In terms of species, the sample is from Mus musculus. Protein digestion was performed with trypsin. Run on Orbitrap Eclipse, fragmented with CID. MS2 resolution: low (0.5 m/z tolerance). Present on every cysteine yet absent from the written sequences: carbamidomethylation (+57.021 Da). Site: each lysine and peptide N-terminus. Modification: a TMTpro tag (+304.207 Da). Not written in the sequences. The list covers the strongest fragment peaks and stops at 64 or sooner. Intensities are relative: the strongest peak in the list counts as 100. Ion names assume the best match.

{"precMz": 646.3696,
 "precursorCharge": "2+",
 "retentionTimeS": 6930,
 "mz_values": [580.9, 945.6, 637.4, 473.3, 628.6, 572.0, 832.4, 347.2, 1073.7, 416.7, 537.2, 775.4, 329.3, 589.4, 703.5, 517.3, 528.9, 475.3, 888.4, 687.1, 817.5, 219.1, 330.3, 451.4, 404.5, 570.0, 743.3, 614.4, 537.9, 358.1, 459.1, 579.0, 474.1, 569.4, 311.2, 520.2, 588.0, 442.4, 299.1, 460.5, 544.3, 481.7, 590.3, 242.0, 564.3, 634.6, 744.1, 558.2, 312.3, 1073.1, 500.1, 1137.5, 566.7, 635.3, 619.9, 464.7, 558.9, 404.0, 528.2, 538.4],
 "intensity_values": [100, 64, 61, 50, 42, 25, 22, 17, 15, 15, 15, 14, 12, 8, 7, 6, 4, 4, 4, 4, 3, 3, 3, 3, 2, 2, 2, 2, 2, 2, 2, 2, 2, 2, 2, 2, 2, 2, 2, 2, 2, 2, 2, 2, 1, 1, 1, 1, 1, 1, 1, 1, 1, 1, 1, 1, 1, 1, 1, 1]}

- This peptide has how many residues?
  It has 9 residues.

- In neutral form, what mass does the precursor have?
  (m/z − 1.00728) × 2 = 1290.725 Da.

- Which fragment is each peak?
  y2 219.1, y3-H2O 329.3, y3 347.2, b1 404.5, b2 475.3, y5 517.3, b3 589.4, b3 M+1 590.3, precursor-H2O^2+ 637.4, y6 703.5, b4 775.4, y7 817.5, b5 832.4, y8 888.4, b6 945.6, b7 1073.7

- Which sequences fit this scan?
    VANWGIQSL | 99%

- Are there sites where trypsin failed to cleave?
  No missed cleavages.